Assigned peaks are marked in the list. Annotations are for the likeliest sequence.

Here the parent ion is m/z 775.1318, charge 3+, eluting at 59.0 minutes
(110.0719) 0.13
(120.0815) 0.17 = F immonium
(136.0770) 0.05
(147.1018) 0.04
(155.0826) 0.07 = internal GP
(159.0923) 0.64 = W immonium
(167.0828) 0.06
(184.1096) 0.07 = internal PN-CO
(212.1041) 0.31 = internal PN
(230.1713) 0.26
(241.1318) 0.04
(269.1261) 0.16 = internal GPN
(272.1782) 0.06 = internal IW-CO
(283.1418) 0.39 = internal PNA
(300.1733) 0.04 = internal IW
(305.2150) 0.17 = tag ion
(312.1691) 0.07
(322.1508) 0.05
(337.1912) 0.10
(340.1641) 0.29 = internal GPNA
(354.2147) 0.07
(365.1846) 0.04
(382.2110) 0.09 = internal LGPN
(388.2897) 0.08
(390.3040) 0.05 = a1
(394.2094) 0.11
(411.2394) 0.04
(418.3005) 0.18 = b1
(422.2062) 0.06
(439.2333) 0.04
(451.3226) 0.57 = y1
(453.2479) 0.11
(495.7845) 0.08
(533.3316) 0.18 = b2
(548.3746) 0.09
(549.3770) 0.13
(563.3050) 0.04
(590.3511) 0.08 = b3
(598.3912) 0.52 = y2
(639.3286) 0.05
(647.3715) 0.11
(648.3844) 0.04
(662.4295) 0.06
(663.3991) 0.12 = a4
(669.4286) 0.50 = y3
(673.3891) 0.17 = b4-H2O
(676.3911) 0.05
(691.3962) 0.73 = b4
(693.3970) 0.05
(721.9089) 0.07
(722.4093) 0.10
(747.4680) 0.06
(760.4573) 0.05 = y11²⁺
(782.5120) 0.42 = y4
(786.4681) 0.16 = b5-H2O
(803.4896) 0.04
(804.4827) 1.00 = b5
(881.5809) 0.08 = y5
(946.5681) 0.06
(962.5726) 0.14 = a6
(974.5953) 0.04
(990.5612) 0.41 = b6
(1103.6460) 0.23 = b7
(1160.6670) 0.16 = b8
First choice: (tmtpro)-LDGTIWLGPNAVLAFK(tmtpro)
How sure: confident
Formula: C98[13C]14H177N21[15N]4O27
Share of listed intensity explained: 77%
Bond coverage: 13 of 15
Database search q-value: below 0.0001
Organism: Mus musculus

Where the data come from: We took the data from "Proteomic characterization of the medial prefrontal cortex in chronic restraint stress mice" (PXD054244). This one is from Mus musculus. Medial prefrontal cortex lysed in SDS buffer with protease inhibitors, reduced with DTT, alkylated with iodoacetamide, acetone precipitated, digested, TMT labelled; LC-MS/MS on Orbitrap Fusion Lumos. The sample: material: medial prefrontal cortex. Proteins were digested with trypsin. Tandem mass spectra were obtained on Orbitrap Fusion Lumos.